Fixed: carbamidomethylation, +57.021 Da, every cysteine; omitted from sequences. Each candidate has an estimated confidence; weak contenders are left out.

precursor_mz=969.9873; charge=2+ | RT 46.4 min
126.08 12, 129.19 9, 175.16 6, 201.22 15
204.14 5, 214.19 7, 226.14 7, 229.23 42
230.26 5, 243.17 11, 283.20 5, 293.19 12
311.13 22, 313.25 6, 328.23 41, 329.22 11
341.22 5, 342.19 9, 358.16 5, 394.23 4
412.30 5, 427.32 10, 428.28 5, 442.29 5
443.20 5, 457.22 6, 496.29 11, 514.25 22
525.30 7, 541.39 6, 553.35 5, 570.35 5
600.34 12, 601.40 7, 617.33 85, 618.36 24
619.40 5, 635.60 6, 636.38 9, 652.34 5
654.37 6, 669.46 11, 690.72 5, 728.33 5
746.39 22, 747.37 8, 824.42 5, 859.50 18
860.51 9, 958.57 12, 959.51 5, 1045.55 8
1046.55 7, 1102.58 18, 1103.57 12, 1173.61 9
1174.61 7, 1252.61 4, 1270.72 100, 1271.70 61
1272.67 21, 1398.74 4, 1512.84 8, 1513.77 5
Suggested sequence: DLVVNQPAGSVIEPGCQR
ID confidence: 0.99
Lower-ranked matches: -
Mods: only the fixed ones | Calculated mass: 1937.9629 Da | Bond coverage: 13 of 17 | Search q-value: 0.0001 | From protein: Uncharacterized protein (A0A913Y5M1) | Position in protein: 296-313 | Observed mass: 1937.960 Da | Order taken from the database: D1-L2, P14-Q17
Peak assignments: y12 = 1270.72, y5 = 617.33, y12 M+1 = 1271.70, b2 = 229.23, b3 = 328.23, y5 M+1 = 618.36, y6 = 746.39, y9-H2O^2 = 514.25, y7 = 859.50, y10 = 1102.58, a2 = 201.22, y10 M+1 = 1103.57, y5-NH3 = 600.34, y8 = 958.57, b6 = 669.46, b4 = 427.32, y7 M+1 = 860.51, y11 = 1173.61, y14 = 1512.84, y9 = 1045.55, y6 M+1 = 747.37, y11 M+1 = 1174.61, y1 = 175.16, b5 = 541.39, y8 M+1 = 959.51, b6-NH3 = 652.34, y14 M+1 = 1513.77, y6-H2O = 728.33, y12-H2O = 1252.61, y13 = 1398.74

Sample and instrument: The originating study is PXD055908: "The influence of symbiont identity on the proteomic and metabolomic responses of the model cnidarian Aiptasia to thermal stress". Sample source (organism): Exaiptasia diaphana. The digesting enzyme was trypsin. Spectra were acquired by HCD fragmentation; the instrument was Orbitrap Fusion Lumos. Fragment masses are of low resolution, good to about 0.5 m/z.